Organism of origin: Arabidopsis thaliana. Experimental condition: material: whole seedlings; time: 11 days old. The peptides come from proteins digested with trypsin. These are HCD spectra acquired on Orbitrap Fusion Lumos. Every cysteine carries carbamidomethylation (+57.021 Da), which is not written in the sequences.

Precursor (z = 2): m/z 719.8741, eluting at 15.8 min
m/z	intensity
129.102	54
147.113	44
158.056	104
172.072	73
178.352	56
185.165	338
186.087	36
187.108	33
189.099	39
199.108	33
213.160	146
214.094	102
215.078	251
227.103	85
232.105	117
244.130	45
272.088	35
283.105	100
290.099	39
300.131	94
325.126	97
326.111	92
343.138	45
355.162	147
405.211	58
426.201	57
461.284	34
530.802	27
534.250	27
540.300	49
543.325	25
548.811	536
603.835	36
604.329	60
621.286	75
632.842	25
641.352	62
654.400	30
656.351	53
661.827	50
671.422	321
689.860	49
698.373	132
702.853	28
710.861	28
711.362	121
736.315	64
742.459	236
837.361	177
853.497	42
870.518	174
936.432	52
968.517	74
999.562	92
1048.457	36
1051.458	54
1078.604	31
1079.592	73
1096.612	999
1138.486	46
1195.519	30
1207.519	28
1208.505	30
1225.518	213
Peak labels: 147.113 -> y1 | 461.284 -> y4 | 671.422 -> y6 | 742.459 -> y7 | 870.518 -> y8 | 999.562 -> y9 | 1096.612 -> y10 | 548.811 -> y10++ | 641.352 -> y12++ | 158.056 -> b1 | 215.078 -> b2 | 343.138 -> b3 | 129.102 -> y1-H2O | 654.400 -> y6-NH3 | 853.497 -> y8-NH3 | 1078.604 -> y10-H2O | 1079.592 -> y10-NH3 | 540.300 -> y10-NH3++ | 603.835 -> y11-H2O++ | 604.329 -> y11-NH3++ | 632.842 -> y12-NH3++ | 325.126 -> b3-H2O | 326.111 -> b3-NH3 | 711.362 -> precursor-NH3++ | 186.087 -> int(GQ) | 199.108 -> int(PE-CO) | 227.103 -> int(PE) | 355.162 -> int(QPE) | 426.201 -> int(PEQA)
Peptide: [Carbamyl]-NGQPEQAPLRGTK
ID confidence: moderate, 80%
Precursor neutral mass: 1437.734 Da